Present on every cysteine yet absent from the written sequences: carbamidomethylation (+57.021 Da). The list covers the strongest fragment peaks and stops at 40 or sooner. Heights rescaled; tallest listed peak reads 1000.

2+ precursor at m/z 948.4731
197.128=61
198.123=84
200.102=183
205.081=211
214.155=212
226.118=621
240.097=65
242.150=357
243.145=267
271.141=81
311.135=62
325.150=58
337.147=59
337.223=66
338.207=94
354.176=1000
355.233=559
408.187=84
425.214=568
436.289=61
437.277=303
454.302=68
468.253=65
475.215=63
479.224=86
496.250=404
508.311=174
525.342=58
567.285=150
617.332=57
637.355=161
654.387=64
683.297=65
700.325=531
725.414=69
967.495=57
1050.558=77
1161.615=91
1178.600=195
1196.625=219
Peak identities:
205.081,y2 +AD
475.215,y5 +QAA
700.325,y7 +PQ
242.150,b2 +QL
355.233,b3 +L
454.302,b4 +V
525.342,b5 +A
654.387,b6 +E
725.414,b7 +A
1196.625,b11
683.297,y7-NH3
337.223,b3-H2O
338.207,b3-NH3
436.289,b4-H2O
437.277,b4-NH3
508.311,b5-NH3
637.355,b6-NH3
1050.558,b10-H2O
214.155,a2
198.123,int(QP-CO)
200.102,int(AQ)
226.118,int(QP)
271.141,int(QAA)
354.176,int(QPQ)
425.214,int(PQQA)
496.250,int(PQQAA)
567.285,int(PQQAAA)
Sequences that fit: {"QLLVAEAQNTQPQQAAAD": "99%"}
Monoisotopic mass: 1894.9385 Da
Explained intensity: 84%
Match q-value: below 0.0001
Protein's organism: Ruegeria pomeroyi
Neutral mass: 1894.932 Da
Order not shown by the fragments: Q1-L2, Q8-Q11, P12-Q13, Q14-A16, A17-D18

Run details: Species in the dataset: Alteromonas macleodii and Ruegeria pomeroyi DSS-3. The sample: strain: DSS-3; material: cells; medium: acetate. Enzyme: trypsin. Instrument | Orbitrap Fusion.